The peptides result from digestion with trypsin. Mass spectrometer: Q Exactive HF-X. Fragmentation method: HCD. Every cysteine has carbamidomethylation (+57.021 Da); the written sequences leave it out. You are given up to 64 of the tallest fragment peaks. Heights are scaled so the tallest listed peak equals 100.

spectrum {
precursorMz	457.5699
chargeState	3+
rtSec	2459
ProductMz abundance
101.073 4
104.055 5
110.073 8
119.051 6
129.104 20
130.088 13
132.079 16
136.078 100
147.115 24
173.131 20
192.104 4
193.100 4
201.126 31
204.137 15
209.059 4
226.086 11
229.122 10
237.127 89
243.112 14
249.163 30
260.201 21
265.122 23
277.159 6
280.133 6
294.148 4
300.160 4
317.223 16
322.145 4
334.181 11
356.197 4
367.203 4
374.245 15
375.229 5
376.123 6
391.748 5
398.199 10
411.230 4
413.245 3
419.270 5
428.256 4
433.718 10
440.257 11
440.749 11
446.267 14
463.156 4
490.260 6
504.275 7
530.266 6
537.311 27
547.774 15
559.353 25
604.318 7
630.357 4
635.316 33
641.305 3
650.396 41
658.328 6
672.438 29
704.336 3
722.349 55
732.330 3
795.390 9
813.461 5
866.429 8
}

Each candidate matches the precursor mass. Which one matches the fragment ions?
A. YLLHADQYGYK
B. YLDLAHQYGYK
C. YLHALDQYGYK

Answer B: YLDLAHQYGYK. A count of matched b and y ions gives 7 for A, 12 for B and 7 for C.

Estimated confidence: secure, 99%
Peak assignments:
101.073 → imm. Q
110.073 → imm. H
129.104 → y1-18
130.088 → y1-17
136.078 → imm. Y
147.115 → y1
249.163 → a2
277.159 → b2
300.160 → int. DLA
367.203 → y3
398.199 → y6^2+
413.245 → int. LDLA
433.718 → y7^2+
490.260 → y8^2+
530.266 → y4
547.774 → y9^2+
604.318 → y10^2+
641.305 → y5-17
658.328 → y5
795.390 → y6
866.429 → y7
Apparently also in the isolation window: NQLIEGLK, 2+, precursor 457.78. Ions: b2 243.112, y2 260.201, y3 317.223, b3 356.197, y4 446.267, y5 559.353, y6 672.438